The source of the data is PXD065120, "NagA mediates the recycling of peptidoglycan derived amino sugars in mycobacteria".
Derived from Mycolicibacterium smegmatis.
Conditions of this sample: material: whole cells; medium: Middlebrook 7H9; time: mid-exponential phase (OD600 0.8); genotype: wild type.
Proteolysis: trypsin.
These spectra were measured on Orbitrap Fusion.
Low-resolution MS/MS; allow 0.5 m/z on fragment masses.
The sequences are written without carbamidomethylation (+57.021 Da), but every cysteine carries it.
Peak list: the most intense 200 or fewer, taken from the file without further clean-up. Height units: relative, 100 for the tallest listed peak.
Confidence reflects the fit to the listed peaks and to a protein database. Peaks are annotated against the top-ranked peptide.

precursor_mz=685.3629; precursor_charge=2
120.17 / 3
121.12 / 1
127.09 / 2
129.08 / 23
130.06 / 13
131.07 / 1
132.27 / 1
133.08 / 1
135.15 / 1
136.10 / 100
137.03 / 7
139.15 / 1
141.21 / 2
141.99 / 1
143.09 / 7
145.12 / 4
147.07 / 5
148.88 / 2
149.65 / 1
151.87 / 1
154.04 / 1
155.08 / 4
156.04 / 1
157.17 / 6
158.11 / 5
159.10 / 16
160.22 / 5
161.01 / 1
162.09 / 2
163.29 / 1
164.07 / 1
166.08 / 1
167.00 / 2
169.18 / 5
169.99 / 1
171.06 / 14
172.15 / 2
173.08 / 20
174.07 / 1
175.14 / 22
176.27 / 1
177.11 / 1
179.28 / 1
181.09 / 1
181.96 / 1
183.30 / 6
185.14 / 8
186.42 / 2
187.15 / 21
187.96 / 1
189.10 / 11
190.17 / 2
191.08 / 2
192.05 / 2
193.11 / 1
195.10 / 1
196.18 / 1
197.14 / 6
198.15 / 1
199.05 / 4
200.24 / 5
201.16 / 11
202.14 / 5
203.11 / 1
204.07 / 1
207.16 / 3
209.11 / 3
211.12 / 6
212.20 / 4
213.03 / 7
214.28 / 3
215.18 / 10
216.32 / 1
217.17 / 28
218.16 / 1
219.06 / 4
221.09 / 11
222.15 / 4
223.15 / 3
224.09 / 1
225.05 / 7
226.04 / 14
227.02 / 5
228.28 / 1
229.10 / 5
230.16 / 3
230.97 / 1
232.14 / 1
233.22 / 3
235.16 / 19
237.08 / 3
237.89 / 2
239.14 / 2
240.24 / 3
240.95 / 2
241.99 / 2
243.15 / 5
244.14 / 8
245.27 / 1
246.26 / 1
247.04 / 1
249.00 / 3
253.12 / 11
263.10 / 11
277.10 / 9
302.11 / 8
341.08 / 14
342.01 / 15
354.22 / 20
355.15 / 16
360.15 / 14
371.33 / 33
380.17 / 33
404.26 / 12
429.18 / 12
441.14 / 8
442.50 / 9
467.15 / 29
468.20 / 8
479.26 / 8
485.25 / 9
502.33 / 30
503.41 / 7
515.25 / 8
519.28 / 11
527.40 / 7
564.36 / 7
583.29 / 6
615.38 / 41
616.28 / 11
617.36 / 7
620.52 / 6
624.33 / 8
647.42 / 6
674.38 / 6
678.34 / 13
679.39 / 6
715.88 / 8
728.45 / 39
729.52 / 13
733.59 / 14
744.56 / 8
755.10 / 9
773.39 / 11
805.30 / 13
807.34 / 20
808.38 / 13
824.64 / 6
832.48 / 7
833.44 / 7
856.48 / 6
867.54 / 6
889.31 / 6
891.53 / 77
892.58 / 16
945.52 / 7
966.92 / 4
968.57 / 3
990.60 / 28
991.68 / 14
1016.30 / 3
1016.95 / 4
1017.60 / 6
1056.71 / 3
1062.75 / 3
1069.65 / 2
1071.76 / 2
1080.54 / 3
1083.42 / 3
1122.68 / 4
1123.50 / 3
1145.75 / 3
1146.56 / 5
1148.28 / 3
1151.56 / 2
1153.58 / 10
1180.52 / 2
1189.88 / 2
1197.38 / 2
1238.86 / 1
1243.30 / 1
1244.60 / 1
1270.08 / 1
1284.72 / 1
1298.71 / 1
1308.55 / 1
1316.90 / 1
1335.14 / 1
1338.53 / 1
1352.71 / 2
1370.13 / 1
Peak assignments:
y1+ 175.14
y3+ 371.33
y4+ 502.33
y5+ 615.38
y6+ 728.45
y7+ 891.53
y8+ 990.60
y9+ 1153.58
b2+ 217.17
b3+ 380.17
b4+ 479.26
y1-H2O+ 157.17
y3-NH3+ 354.22
y4-NH3+ 485.25
b2-H2O+ 199.05
b5-H2O+ 624.33
a2+ 189.10
Imm-Y 136.10
y4+ iso1 503.41
y5+ iso1 616.28
y6+ iso1 729.52
y7+ iso1 892.58
y8+ iso1 991.68
Call: TDYVYLLMPVR
Confidence: 99%
Molecular formula: C64H100N14O17S
Calculated mass: 1368.7112 Da
Explained intensity: 40%
Bond coverage: 8 of 10
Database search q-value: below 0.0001
Protein: Beta sliding clamp (dnaN, A0QND6)
Residues: 384-394
Protein's organism: Mycolicibacterium smegmatis
Order not fixed by the main ion series: T1-D2, P9-V10